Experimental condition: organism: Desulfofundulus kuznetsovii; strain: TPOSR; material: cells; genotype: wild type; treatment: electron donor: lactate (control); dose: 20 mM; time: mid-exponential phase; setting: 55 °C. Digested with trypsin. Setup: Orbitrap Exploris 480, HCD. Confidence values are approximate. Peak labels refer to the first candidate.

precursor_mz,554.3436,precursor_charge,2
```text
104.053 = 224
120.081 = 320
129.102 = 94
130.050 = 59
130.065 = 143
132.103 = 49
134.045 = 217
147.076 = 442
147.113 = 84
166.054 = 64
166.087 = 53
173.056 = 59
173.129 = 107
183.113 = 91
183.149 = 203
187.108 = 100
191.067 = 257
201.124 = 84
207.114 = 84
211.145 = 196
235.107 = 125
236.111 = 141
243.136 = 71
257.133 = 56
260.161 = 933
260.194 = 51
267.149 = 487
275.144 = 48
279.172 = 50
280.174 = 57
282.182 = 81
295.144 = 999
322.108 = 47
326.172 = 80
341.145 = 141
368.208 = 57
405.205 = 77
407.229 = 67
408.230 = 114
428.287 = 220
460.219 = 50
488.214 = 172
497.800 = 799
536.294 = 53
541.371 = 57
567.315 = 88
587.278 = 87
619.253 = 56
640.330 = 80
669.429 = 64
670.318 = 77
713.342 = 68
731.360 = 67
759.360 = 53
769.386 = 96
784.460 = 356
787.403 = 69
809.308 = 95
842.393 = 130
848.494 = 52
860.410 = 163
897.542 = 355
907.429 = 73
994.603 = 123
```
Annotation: 129.102 = y1-H2O, 147.113 = y1, 183.149 = a2, 211.145 = b2, 260.194 = y2, 282.182 = int. LPA, 326.172 = int. PLD, 428.287 = y4, 497.800 = y9^2, 541.371 = y5, 567.315 = b5, 669.429 = y6, 784.460 = y7, 848.494 = b8, 897.542 = y8, 994.603 = y9
Peptide candidates:
#1 LPLDQLPALK 99%
Modifications: none | Elemental formula: C52H90N12O14 | Monoisotopic mass: 1106.6699 Da | Precursor error: +2.4 ppm | Intensity explained: 29% | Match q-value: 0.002 | Protein match: acetate--CoA ligase (acsA, A0A6N7IRQ5) | Position in protein: 158-167